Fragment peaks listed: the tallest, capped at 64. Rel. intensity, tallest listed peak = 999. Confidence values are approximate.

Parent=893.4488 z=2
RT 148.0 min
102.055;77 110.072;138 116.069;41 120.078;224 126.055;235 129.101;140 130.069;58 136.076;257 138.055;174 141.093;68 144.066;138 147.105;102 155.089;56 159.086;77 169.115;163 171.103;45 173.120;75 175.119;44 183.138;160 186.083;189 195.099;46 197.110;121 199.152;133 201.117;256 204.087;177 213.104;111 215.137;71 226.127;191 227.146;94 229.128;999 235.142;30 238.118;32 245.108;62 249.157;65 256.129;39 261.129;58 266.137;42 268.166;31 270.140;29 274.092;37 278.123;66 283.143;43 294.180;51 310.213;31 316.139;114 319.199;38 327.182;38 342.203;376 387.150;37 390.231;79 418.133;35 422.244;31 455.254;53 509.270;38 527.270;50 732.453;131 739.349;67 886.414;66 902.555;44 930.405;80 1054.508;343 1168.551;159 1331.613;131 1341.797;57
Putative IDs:
#1 VELLYNPAFC[Methylthio]SLATAK (99%)
Modified residues: methylthio (MMTS) blocking on C10
Precursor error: -0.6 ppm
Matched intensity: 25%
Bonds covered: 8 of 15
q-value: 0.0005
Protein: Complement C3 (C3, Q2UVX4)
Position in protein: 863-878
Residues the ladder does not order: V1-L3, P7-A8, C10-L12, T14-K16
Matched peaks: 319.199: y3; 390.231: y4; 739.349: y7; 886.414: y8; 1054.508: y10; 1168.551: y11; 1331.613: y12; 342.203: b3; 129.101: y1-H2O; 283.143: internal-NPA; 102.055: Imm-E; 136.076: Imm-Y

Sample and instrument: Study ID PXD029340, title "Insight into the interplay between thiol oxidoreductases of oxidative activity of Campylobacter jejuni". In terms of species, the sample is from Campylobacter jejuni subsp. jejuni 81116. Experimental condition: strain: 81116; genome: CP000814; material: cells; extract: periplasmic proteins (osmotic shock, TCA precipitation); medium: BHI with 5% fetal bovine serum; time: 16-18 h; setting: microaerobic, 37 °C. Proteins were digested with trypsin. Instrument for these spectra: Q Exactive.